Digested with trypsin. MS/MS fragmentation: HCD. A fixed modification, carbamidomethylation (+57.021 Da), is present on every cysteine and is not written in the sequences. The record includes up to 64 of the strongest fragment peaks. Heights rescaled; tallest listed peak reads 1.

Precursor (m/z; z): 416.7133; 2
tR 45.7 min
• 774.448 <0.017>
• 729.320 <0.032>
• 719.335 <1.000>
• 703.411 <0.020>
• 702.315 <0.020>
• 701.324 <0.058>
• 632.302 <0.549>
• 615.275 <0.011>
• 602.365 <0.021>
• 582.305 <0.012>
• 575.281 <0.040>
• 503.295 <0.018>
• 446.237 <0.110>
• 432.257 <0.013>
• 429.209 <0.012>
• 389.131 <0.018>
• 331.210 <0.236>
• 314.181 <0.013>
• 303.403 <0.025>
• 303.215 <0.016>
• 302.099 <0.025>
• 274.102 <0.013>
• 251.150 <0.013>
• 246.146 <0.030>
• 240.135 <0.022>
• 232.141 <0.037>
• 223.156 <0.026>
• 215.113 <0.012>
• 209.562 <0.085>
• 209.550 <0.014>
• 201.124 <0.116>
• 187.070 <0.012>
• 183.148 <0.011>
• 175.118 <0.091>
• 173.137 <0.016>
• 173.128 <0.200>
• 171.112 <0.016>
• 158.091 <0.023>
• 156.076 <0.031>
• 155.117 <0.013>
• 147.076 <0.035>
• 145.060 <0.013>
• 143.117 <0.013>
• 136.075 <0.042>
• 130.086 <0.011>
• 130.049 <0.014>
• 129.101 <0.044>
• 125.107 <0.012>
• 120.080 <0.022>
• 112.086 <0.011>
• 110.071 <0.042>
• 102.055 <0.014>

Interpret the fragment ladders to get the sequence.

A neutral mass of 831.412 Da follows from the precursor at m/z 416.7133 with charge 2+.

Take water plus a proton (19.018) as the start and read the y series from the C-terminus:
y1 175.118: +156.100 = R
y2 232.141: +57.023 = G
y3 331.210: +99.069 = V
y4 446.237: +115.027 = D
y5 575.281: +129.044 = E
y6 632.302: +57.021 = G
y7 719.335: +87.033 = S
The whole peptide (MH+) lies 113.08 above the last y ion, matching L/I

This spectrum was matched to ISGEDVGR, which has a computed mass of 831.409 Da. Telling L from I takes more than these masses.

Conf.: 0.99
Fragment ions: 175.118 y1; 232.141 y2; 331.210 y3; 446.237 y4; 575.281 y5; 632.302 y6; 719.335 y7; 201.124 b2; 158.091 y1-NH3; 215.113 y2-NH3; 314.181 y3-NH3; 429.209 y4-NH3; 615.275 y6-NH3; 701.324 y7-H2O; 240.135 b3-H2O; 173.128 a2; 145.060 SG internal; 187.070 GE internal; 274.102 SGE internal; 302.099 GED internal; 389.131 SGED internal; 102.055 imm(E); 112.086 imm(R-NH3)